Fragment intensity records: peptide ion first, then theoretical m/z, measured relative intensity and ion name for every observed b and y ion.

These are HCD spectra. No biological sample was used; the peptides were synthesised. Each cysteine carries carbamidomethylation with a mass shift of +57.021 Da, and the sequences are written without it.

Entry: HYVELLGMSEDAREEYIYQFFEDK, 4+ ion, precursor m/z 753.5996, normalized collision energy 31
147.113 50 y1
262.140 20 y2
301.130 38 b2
378.208 9 b6++
391.182 16 y3
400.198 14 b3
488.724 14 y7++
529.241 34 b4
538.251 33 y4
642.325 100 b5
685.319 64 y5
755.409 31 b6
812.430 77 b7
880.401 50 b15++
961.933 55 b16++
976.441 62 y7
1018.475 38 b17++
1034.960 47 y16++
1128.991 37 y18++

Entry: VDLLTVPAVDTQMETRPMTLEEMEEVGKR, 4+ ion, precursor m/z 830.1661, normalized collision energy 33
175.119 42 y1
215.103 43 b2
328.187 90 b3
459.304 14 y4
542.318 20 b5
717.389 12 y6
774.873 10 y13++
848.429 16 y7
893.093 100 y23+++
903.448 34 y15++
967.969 16 y16++
977.472 16 y8
1033.489 43 y17++
1097.519 22 y18++
1148.042 34 y19++
1205.556 48 y20++
1255.090 37 y21++
1290.609 26 y22++
1339.135 20 y23++

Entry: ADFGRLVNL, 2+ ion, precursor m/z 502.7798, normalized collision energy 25
132.102 26 y1
187.071 30 b2
246.145 49 y2
334.140 6 b3
345.213 4 y3
380.211 7 b7++
409.748 36 y7++
437.233 22 b8++
467.261 2 y8++
547.262 6 b5
614.398 3 y5
660.346 14 b6
671.420 50 y6
759.415 100 b7
818.488 67 y7
873.458 44 b8
933.515 11 y8

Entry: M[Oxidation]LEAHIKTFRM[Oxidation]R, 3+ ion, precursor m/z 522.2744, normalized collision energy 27
175.119 8 y1
261.127 14 b2
363.689 1 y5++
390.169 11 b3
427.737 4 y6++
461.206 3 b4
478.255 1 y3
484.279 6 y7++
552.808 19 y8++
588.327 50 y9++
598.265 1 b5
652.848 100 y10++
709.390 24 y11++
711.349 1 b6

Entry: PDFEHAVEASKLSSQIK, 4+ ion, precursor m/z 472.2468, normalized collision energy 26
147.113 32 y1
213.087 15 b2
260.197 12 y2
313.632 65 b5++
338.205 17 y6++
349.151 48 b6++
398.685 11 b7++
442.223 24 b12+++
463.206 30 b8++
475.287 22 y4
481.287 11 y9++
489.198 12 b4
498.725 15 b9++
545.809 46 y10++
558.633 34 y15+++
562.320 85 y5
595.343 46 y11++
596.976 100 y16+++
606.288 6 b11++
626.257 13 b5
630.862 30 y12++
675.404 39 y6
697.294 6 b6
699.391 7 y13++
796.362 12 b7
996.442 5 b9

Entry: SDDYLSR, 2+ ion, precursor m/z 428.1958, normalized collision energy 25
175.119 6 y1
203.066 44 b2
262.151 26 y2
269.653 1 y4++
318.093 31 b3
327.166 1 y5++
375.235 47 y3
384.680 1 y6++
481.157 4 b4
538.298 43 y4
594.241 1 b5
653.325 100 y5
768.352 17 y6

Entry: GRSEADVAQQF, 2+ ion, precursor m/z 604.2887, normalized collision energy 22
166.086 11 y1
214.130 2 b2
294.145 53 y2
301.162 1 b3
358.172 8 b7++
393.691 33 b8++
422.203 15 y3
430.204 3 b4
457.720 44 b9++
493.241 12 y4
501.242 7 b5
521.749 68 b10++
592.309 3 y5
616.269 18 b6
707.336 1 y6
715.337 77 b7
778.373 1 y7
786.374 79 b8
914.433 100 b9
994.448 1 y9
1042.491 11 b10

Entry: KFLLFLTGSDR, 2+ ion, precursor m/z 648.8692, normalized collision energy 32
175.119 19 y1
276.171 17 b2
290.146 1 y2
377.178 2 y3
389.255 21 b3
434.199 16 y4
502.339 20 b4
535.247 33 y5
648.331 64 y6
762.491 7 b6
795.400 100 y7
863.539 3 b7
908.484 77 y8
1021.568 83 y9
1122.619 3 b10
1168.636 54 y10

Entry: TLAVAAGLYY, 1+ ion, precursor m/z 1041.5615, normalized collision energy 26
182.081 1 y1
215.139 6 b2
286.176 28 b3
345.145 28 y2
385.245 26 b4
456.282 42 b5
458.229 3 y3
515.250 3 y4
527.319 45 b6
584.340 100 b7
586.287 17 y5
657.324 20 y6
697.424 90 b8
756.393 7 y7
827.430 3 y8
860.488 27 b9

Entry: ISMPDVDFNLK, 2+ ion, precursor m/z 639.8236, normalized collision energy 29
147.113 3 y1
201.123 24 b2
260.197 2 y2
332.164 1 b3
374.240 5 y3
429.217 1 b4
474.245 73 y8++
521.308 10 y4
539.766 20 y9++
636.335 9 y5
735.404 13 y6
850.430 15 y7
947.483 100 y8
1019.450 1 b9
1078.524 9 y9
1165.556 15 y10